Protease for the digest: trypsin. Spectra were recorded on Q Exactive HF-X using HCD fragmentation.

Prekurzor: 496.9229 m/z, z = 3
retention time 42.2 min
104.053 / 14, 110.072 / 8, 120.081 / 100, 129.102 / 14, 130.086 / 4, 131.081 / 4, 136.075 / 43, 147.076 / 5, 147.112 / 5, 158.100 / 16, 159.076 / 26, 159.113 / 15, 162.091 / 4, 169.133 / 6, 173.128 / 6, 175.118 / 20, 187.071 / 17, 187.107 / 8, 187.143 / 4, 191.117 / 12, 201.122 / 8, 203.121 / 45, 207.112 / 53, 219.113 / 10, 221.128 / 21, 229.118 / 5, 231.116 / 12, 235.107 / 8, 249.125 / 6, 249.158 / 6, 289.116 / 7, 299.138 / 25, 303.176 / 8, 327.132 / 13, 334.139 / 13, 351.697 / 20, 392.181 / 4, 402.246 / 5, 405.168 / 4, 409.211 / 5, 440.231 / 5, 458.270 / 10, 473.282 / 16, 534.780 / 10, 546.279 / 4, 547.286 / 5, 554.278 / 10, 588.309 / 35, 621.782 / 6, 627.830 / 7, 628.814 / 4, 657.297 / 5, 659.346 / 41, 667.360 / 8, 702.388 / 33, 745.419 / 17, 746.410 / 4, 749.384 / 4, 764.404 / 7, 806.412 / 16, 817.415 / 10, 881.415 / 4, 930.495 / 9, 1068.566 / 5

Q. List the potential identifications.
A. SFSVSSNLINHQR (prob. 0.99)

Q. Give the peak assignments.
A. 110.072 imm(H) | 120.081 imm(F) | 175.118 y1 | 207.112 a2 | 235.107 b2 | 289.116 int. SSN | 303.176 y2 | 440.231 y3 | 534.780 y9²⁺ | 554.278 y4 | 627.830 y11²⁺ | 667.360 y5
Likely also present: DAFADAVQR (2+, m/z 496.74): 187.071 b2 | 334.139 b3 | 402.246 y3 | 473.282 y4 | 588.309 y5 | 659.346 y6 | 806.412 y7